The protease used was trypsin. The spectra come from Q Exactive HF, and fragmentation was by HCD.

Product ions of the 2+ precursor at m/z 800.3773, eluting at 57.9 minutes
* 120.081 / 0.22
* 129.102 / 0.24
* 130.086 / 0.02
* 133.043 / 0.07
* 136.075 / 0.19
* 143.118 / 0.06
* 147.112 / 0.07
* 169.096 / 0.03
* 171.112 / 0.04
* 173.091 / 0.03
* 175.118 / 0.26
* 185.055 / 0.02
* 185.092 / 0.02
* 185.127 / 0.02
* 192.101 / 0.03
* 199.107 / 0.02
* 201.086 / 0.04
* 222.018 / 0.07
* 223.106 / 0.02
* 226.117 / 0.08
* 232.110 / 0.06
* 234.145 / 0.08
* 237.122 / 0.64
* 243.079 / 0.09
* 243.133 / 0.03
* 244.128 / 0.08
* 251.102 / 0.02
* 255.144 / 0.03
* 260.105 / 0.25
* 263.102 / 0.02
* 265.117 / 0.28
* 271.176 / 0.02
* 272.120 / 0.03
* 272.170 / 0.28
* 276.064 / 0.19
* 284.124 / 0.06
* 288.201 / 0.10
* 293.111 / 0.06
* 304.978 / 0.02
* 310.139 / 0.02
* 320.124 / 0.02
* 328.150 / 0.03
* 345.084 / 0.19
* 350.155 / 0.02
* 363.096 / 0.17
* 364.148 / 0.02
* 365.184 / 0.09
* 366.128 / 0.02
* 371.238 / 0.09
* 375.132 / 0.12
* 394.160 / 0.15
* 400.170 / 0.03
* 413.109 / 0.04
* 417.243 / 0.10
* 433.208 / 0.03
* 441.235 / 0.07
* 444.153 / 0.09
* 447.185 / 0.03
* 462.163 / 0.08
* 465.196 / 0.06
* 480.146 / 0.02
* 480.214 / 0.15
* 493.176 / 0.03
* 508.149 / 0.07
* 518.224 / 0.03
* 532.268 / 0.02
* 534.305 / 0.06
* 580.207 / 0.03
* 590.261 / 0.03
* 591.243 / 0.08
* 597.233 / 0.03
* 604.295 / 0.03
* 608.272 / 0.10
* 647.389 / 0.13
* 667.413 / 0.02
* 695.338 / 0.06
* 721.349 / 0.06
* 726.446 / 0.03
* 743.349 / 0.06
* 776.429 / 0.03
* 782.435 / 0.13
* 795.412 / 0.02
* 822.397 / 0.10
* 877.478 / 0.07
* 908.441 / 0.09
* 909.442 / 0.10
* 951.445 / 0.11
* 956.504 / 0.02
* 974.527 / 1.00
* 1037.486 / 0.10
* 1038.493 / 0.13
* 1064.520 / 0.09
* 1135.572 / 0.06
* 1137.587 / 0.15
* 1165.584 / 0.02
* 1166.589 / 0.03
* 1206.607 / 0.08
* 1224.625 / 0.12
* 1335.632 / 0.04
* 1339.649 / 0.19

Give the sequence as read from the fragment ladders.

The precursor at m/z 800.3773 with charge 2+ has a neutral mass of 1598.740 Da.

y ions read from the C-terminal end; the starting point is water plus a proton (19.018):
y1 147.112: +128.094 = K
y2 234.145: +87.033 = S
y3 365.184: +131.039 = M
y4 480.214: +115.030 = a mass that would fit D
y5 608.272: +128.058 = Q
y6 721.349: +113.077 = L/I
y7 822.397: +101.048 = T
y8 951.445: +129.048 = E
y9 1064.520: +113.075 = L/I
y10 1135.572: +71.052 = A
y11 1206.607: +71.035 = A
y12 1335.632: +129.025 = E
The gap from the last y ion to the whole peptide (MH+) is 264.12, which corresponds to a gap that could be T + Y

b series, N-terminal residue first, counted from a proton (1.007):
b2 265.117: +264.110 = a gap that could be T + Y
b3 394.160: +129.043 = E
b4 465.196: +71.036 = A

That gives <gap 264.110>EAALETLQ<gap 115.030>MSK; these steps do not settle the rest. Each L may be isoleucine.

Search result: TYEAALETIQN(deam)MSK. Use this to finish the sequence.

- TY: calculated 264.111, observed 264.110
- N(deam): calculated 115.027, observed 115.030
The whole peptide comes to 1598.750 Da, against 1598.740 measured.

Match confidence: 99%
Interpreted peaks: y1-H2O (129.10); y1-NH3 (130.09); Imm-Y (136.08); y1 (147.11); y2 (234.15); a2 (237.12); b2 (265.12); int YEA (364.15); y3 (365.18); b3 (394.16); b4-H2O (447.19); b4 (465.20); y4 (480.21); b5-H2O (518.22); y5-H2O (590.26); y5-NH3 (591.24); y5 (608.27); y6 (721.35); y7 (822.40); y8 (951.45); y9 (1064.52); y10 (1135.57); y11 (1206.61); y12 (1335.63)
Likely interfering peptide: VC(cam)DSYPTELYVPR [z=2] - y1 (175.12); b2 (260.11); y2 (272.17); y3 (371.24); b3 (375.13); b4 (462.16); y4 (534.31); y5 (647.39); y6 (776.43); y7 (877.48); y8 (974.53); y9 (1137.59); y10 (1224.63); y11 (1339.65)